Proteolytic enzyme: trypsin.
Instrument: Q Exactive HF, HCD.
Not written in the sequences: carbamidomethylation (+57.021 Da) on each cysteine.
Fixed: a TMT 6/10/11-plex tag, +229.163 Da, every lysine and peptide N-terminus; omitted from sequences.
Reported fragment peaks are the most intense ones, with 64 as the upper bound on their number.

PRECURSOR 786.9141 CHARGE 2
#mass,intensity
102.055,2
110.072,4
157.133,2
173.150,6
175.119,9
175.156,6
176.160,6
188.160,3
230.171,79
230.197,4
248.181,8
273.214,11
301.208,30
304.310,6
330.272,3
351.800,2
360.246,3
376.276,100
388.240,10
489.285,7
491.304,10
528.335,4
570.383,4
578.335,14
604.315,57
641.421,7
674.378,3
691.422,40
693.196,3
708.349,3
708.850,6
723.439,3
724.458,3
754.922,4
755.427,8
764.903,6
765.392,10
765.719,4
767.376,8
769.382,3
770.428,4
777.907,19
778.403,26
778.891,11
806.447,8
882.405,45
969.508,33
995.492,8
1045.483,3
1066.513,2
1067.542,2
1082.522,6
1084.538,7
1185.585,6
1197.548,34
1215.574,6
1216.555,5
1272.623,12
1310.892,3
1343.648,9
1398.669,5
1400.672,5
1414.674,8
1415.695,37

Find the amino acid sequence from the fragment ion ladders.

Converting the precursor at m/z 786.9141 (2+) to neutral mass gives 1571.814 Da.

Reading from the C-terminal end, the y series starts at water plus a proton (19.018):
y1 376.276: +357.258 = K(+229.16)
y2 491.304: +115.028 = D
y3 578.335: +87.031 = S
y4 691.422: +113.087 = L/I
y5 806.447: +115.025 = D
y6 969.508: +163.061 = Y
y7 1084.538: +115.030 = D
y8 1185.585: +101.047 = T
y9 1272.623: +87.038 = S
Interval from the last y ion to the full peptide (MH+): 300.20 = A with the terminal +229.16

b fragments, read from the N-terminus, starting with one proton (1.007):
b1 301.208: +300.201 = A with the terminal +229.16
b2 388.240: +87.032 = S
b3 489.285: +101.045 = T
b4 604.315: +115.030 = D
b5 767.376: +163.061 = Y
b6 882.405: +115.029 = D
b7 995.492: +113.087 = L/I
b8 1082.522: +87.030 = S
b9 1197.548: +115.026 = D
Whole peptide (MH+, less water) minus the last b ion: 357.26 = K(+229.16)

The matching sequence is ASTDYDLSDK, which has a calculated mass of 1571.808 Da. Caveat: nothing in these steps tells L from I.

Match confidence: 0.99
Peak identities: y1 376.28, y2 491.30, y3 578.34, y4 691.42, y5 806.45, y6 969.51, y7 1084.54, y8 1185.59, y9 1272.62, b1 301.21, b2 388.24, b3 489.29, b4 604.32, b5 767.38, b6 882.41, b7 995.49, b8 1082.52, b9 1197.55, a1 273.21, a2 360.25, parent-H2O++ 777.91, parent-NH3++ 778.40, tag ion 230.17